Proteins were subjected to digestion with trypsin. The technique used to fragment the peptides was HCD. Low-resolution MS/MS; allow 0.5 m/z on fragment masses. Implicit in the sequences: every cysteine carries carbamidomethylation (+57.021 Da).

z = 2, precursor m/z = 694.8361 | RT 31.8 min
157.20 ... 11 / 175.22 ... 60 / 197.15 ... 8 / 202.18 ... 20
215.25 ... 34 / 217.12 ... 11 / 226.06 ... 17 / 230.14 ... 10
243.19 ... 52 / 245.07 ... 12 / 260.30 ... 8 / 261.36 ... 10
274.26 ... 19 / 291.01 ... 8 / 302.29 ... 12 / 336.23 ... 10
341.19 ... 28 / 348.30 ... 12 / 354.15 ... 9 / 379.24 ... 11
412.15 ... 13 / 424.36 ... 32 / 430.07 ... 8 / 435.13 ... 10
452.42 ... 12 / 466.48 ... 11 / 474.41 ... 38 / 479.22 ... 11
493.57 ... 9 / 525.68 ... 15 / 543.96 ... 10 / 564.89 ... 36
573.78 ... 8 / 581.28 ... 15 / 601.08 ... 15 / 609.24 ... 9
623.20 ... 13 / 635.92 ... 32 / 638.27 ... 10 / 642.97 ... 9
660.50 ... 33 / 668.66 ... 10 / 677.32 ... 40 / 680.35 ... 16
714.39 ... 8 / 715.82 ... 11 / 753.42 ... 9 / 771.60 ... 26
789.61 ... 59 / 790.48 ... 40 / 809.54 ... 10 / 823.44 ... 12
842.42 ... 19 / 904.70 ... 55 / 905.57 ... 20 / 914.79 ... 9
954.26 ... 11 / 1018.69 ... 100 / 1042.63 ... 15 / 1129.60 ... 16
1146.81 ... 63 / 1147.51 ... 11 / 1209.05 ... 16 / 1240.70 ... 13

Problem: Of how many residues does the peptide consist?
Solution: Residues: 12.

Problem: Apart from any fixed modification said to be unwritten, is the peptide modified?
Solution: No modification to report.

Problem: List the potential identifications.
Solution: IEQNDEGETVVR
Confidence: 0.99
Also possible: none

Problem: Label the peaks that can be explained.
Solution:
- 157.20: y1-H2O
- 175.22: y1
- 215.25: a2
- 243.19: b2
- 274.26: y2
- 354.15: b3-NH3
- 474.41: y4
- 660.50: y6
- 771.60: y7-H2O
- 789.61: y7
- 904.70: y8
- 905.57: y8 iso1
- 1018.69: y9
- 1129.60: y10-NH3
- 1146.81: y10

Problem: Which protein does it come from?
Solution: Coenzyme Q-binding protein COQ10 START domain-containing protein (DR_A0006, Q9RZE3), residues 92 to 103.

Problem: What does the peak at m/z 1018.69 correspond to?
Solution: Peak m/z 1018.69 -> y9: the last 9 residues (NDEGETVVR), charge 1+.

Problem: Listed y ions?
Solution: y1, y2, y4, y6, y7, y8, y9 and y10.

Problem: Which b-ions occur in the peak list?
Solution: b2.